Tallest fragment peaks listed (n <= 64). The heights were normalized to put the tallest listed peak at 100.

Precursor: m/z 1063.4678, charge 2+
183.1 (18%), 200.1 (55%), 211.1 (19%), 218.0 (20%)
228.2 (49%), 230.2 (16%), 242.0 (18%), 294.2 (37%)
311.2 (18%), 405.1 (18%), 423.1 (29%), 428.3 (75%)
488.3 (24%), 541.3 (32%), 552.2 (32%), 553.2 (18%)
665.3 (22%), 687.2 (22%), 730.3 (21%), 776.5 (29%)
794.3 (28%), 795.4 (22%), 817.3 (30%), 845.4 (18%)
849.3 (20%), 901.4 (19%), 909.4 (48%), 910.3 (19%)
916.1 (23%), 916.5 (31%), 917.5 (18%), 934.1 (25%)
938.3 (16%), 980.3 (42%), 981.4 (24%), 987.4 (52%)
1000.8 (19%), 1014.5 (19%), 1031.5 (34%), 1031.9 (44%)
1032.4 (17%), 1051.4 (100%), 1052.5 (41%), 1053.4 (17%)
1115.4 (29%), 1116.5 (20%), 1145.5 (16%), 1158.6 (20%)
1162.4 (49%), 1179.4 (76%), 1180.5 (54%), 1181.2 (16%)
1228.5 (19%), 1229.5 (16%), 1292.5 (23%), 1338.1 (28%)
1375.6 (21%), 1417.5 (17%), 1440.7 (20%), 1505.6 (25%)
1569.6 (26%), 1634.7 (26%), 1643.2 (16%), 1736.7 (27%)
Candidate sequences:
1. NLSNEEM[Oxidation]IQAADELEEM[Oxidation]K 0.99
Modifications: oxidation on M7 and oxidation on M17
Molecular formula: C85H140N22O37S2
Matched intensity: 47%
Backbone bonds with an ion: 13 of 17
Protein match: Transcription elongation factor A protein-like 1 (TCEAL1, Q15170)
Species: Homo sapiens
Observed mass: 2124.921 Da
Residues the ladder does not order: N1-L2, S3-N4, M17-K18
Assigned peaks: a2 = 200.1, b2-NH3 = 211.1, b2 = 228.2, y2 = 294.2, y3-H2O = 405.1, y3 = 423.1, b5-NH3 = 541.3, y4 = 552.2, y5 = 665.3, b6 = 687.2, y6 = 794.3, b7-NH3 = 817.3, y14++ = 849.3, y7 = 909.4, y7 isotope = 910.3, y8 = 980.3, y8 isotope = 981.4, y9 = 1051.4, y9 isotope = 1052.5, y10-NH3 = 1162.4, y10 = 1179.4, y10 isotope = 1180.5, y11 = 1292.5

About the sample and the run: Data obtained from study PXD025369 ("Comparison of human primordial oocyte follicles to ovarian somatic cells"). Sampled organism(s): Homo sapiens. Experimental condition: clinical group: ovarian surgery patients. Enzyme: trypsin. The peptide ions were fragmented by HCD; the mass spectrometer was Orbitrap Eclipse. Fragment m/z values are accurate only to about 0.5.